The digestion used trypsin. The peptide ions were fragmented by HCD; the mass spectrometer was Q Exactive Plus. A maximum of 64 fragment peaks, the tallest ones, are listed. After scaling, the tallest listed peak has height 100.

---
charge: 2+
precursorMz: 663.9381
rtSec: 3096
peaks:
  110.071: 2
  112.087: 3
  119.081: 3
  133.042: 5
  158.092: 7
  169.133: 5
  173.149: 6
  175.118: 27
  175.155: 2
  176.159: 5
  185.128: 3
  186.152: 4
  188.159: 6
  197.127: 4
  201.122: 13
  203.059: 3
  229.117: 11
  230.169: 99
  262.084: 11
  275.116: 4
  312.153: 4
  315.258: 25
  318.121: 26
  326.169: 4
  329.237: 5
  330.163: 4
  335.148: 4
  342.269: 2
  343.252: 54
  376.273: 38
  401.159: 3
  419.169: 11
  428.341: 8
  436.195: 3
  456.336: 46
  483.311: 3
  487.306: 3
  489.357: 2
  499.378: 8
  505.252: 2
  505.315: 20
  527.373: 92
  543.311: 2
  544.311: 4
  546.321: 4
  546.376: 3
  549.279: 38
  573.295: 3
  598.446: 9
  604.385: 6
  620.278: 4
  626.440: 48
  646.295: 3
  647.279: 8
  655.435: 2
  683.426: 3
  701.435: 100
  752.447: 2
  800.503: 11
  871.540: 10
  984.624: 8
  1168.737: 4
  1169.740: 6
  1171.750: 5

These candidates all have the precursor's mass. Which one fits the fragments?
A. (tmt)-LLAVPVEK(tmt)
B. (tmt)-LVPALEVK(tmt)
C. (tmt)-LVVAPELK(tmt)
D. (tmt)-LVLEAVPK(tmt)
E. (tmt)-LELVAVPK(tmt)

A fits best.

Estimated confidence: 0.99
What each peak is:
376.273  y1
505.315  y2
604.385  y3
701.435  y4
800.503  y5
871.540  y6
984.624  y7
343.252  b1
456.336  b2
527.373  b3
626.440  b4
487.306  y2-H2O
683.426  y4-H2O
315.258  a1
428.341  a2
499.378  a3
598.446  a4
169.133  int(VP-CO)
185.128  int(LA)
197.127  int(VP)
201.122  int(VE-CO)
229.117  int(VE)
326.169  int(PVE)
230.169  tag ion